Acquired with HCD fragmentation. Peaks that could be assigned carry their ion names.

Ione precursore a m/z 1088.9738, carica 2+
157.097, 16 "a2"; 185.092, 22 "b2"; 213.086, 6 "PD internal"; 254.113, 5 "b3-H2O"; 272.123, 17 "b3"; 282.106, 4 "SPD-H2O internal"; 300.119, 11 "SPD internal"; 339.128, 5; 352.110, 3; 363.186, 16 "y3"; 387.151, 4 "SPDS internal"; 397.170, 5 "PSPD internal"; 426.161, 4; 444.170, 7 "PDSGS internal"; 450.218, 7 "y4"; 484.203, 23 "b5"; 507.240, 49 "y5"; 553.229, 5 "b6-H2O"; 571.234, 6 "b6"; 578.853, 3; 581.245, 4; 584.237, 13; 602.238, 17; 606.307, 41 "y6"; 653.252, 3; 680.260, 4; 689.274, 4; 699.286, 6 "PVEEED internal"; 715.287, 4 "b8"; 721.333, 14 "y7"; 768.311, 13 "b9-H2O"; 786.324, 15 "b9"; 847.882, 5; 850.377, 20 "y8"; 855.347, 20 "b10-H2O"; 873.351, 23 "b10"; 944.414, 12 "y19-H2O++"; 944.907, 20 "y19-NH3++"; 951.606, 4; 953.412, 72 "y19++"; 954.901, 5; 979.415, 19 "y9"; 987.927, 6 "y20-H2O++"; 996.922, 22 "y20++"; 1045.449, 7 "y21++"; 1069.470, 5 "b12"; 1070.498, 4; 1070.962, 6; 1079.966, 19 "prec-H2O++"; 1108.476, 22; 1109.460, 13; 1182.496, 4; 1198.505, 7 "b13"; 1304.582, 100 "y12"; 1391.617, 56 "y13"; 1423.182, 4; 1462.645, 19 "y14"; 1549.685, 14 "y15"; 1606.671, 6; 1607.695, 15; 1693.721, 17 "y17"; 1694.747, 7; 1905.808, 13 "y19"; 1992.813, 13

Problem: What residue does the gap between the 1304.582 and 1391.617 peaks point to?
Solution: Observed difference: 87.035. Matching residue: serine (S). Residue mass: 87.032.

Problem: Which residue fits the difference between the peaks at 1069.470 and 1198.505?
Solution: The match is glutamate (E): gap 129.035, residue mass 129.043.

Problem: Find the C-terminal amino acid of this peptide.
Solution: Lysine, written K.

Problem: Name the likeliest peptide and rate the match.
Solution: SPSPDSGSASPVEEEDVGSSEK
Match probability: 99%
Could also be: none